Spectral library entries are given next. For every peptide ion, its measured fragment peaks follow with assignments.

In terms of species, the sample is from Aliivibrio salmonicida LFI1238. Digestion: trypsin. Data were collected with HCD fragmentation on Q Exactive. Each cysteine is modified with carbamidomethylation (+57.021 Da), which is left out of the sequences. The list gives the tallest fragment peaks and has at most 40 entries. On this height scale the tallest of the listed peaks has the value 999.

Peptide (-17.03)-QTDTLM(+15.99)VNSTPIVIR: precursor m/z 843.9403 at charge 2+
120.081	71	?
175.119	380	y1
180.102	98	?
189.087	83	int ST
195.076	61	b2-18
199.071	72	int TD-18
211.144	70	int PI
213.087	103	b2
217.082	74	int TD
219.116	147	int M(+15.99)V-28
232.111	74	?
247.111	87	int M(+15.99)V
261.126	115	int LM(+15.99)
288.203	320	y2
310.212	64	int PIV
328.114	67	b3
361.154	97	int M(+15.99)VN
385.135	74	?
387.271	196	y3
393.140	73	?
401.166	91	a4
411.151	850	b4-18
429.161	864	b4
496.240	235	?
514.251	77	a5
524.235	573	b5-18
542.245	496	b5
597.408	714	y5
671.269	147	b6-18
689.280	312	b6
698.455	184	y6
785.487	352	y7
812.441	64	?
882.505	127	y8-17
899.530	999	y8
968.551	69	?
981.574	73	y9-17
998.599	704	y9
1081.636	366	y10-64
1145.635	240	y10
Probability: 99%

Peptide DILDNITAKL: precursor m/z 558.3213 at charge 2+
84.045	24	?
84.081	75	imm K-17
86.097	593	imm L/I
87.056	26	imm N
88.040	34	a1
101.071	16	?
102.055	19	?
110.072	46	?
120.081	74	?
129.102	259	?
130.086	13	?
132.102	25	y1
133.061	13	?
136.076	50	?
141.102	46	?
147.113	23	?
156.102	45	?
175.119	13	?
183.113	50	?
184.097	14	?
199.180	17	?
200.139	66	int AK
201.123	999	a2
212.103	14	?
228.134	27	int NI
229.118	224	b2
230.077	38	int DN
260.197	88	y2
301.187	23	int TAK
331.233	37	y3
343.161	68	int LDN
426.198	19	?
428.250	18	?
432.281	65	y4
444.208	13	int DNIT
497.234	22	?
628.330	14	?
659.408	28	y6
774.435	45	y7
887.519	42	y8
Probability: 99%

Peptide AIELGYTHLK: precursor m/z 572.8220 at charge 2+
84.045	54	imm E-18
84.081	191	imm K-17
86.097	703	imm L/I
87.056	38	?
101.071	94	?
102.055	68	imm E
110.072	151	imm H
120.081	63	?
129.066	134	?
129.102	387	y1-18
130.065	87	?
130.086	69	y1-17
132.081	48	?
136.076	340	imm Y
147.113	82	y1
155.081	64	?
157.133	999	a2
159.092	303	?
169.133	46	?
170.060	55	?
175.119	65	?
185.128	475	b2
187.087	64	?
193.097	40	?
197.128	83	?
204.134	50	?
215.139	122	int IE-28
223.108	97	?
243.134	48	int IE
251.150	55	int HL
276.169	39	?
314.170	132	b3
389.214	41	?
397.255	64	y3
451.760	44	?
471.756	46	y8-18(2+)
498.303	65	y4
718.387	155	y6
831.471	75	y7
960.515	58	y8
Probability: 99%

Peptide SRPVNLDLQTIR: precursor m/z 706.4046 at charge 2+
101.071	110	imm Q
110.071	141	?
112.087	54	imm R-17
115.087	90	?
120.081	93	?
129.102	291	?
130.086	62	?
136.076	134	?
147.113	75	?
158.092	90	y1-17
165.069	69	?
169.133	182	int PV-28
175.119	592	y1
185.092	104	?
187.144	83	int TI-28
197.128	109	int PV
201.123	56	?
209.103	91	?
212.103	57	?
215.139	63	int TI
227.114	999	b2-17
244.140	526	b2
271.176	70	y2-17
272.171	244	?
308.037	72	?
311.171	78	int PVN
554.304	64	b5
584.839	112	y10(2+)
630.393	655	y5
684.390	79	?
697.399	75	precursor-18(2+)
697.897	115	precursor-17(2+)
745.419	84	y6
782.414	562	b7
895.499	71	b8
972.546	134	y8
1023.558	60	b9
1124.607	55	b10
1168.668	522	y10
1237.690	58	b11
Probability: 99%

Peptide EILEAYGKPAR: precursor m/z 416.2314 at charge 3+
87.100	121	?
92.174	36	?
102.055	251	a1
110.072	53	?
129.066	359	?
129.102	634	?
136.076	610	imm Y
155.081	93	?
169.097	40	int PA
169.133	41	?
170.118	63	?
173.092	144	int EA-28
175.119	276	y1
183.076	62	int EA-18
186.124	299	int GK
197.128	941	?
199.180	55	?
201.087	106	int EA
207.113	232	int AY-28
215.139	999	a2
225.123	94	b2-18
235.108	45	int AY
243.134	515	b2
264.666	149	y5(2+)
314.171	160	int LEA
326.183	68	y3-17
343.209	849	y3
346.198	428	y6(2+)
349.187	50	int YGK
381.716	455	y7(2+)
390.209	84	?
437.232	483	y8-18(2+)
446.237	387	y8(2+)
471.304	102	y4
484.769	65	?
502.780	243	y9(2+)
528.325	665	y5
691.387	248	y6
762.424	300	y7
891.469	53	y8
Probability: 99%